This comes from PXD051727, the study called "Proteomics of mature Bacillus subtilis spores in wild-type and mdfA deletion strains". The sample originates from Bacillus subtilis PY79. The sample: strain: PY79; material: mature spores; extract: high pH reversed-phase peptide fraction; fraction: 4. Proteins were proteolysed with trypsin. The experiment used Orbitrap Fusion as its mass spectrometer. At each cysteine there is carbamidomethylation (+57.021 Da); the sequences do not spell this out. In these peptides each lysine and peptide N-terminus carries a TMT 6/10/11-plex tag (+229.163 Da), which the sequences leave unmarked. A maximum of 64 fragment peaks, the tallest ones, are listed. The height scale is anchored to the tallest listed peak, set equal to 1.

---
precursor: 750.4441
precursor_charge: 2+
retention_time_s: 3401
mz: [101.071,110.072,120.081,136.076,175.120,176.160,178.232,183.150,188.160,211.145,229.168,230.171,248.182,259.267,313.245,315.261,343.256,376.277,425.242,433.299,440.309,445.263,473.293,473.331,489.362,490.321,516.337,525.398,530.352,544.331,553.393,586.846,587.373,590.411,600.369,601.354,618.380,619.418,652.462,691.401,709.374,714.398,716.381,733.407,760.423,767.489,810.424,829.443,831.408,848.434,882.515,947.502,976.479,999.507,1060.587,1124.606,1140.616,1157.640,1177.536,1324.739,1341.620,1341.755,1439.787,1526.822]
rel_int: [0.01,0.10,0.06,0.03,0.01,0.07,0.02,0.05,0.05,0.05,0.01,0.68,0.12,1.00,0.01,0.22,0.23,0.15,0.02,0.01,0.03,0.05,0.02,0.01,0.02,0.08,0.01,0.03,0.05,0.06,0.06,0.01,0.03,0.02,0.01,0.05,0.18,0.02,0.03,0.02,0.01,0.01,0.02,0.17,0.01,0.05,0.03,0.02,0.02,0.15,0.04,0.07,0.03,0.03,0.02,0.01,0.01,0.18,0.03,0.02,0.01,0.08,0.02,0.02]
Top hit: LPLVDDQNK
P(correct): 99%
Chemical formula: C61[13C]8H116N14[15N]2O20
Precursor mass error: -1.6 ppm
Protein match: Inosine-5'-monophosphate dehydrogenase (guaB, P21879)
Protein positions: 186-194
Species: Bacillus subtilis
Fragment assignments: whole tag at 230.17; b1 at 343.26; a1 at 315.26; y3 at 618.38; y8 at 1157.64; y4 at 733.41; y1 at 376.28; y5 at 848.43; y2 at 490.32; y6 at 947.50; b3 at 553.39; b5 at 767.49; y3-NH3 at 601.35; b6 at 882.52; b4 at 652.46; b2 at 440.31; a3 at 525.40; y7 at 1060.59; int(PLVD) at 425.24; y5-NH3 at 831.41; y4-NH3 at 716.38; y2-NH3 at 473.29; y3-H2O at 600.37; Imm-Q at 101.07; y8-NH3 at 1140.62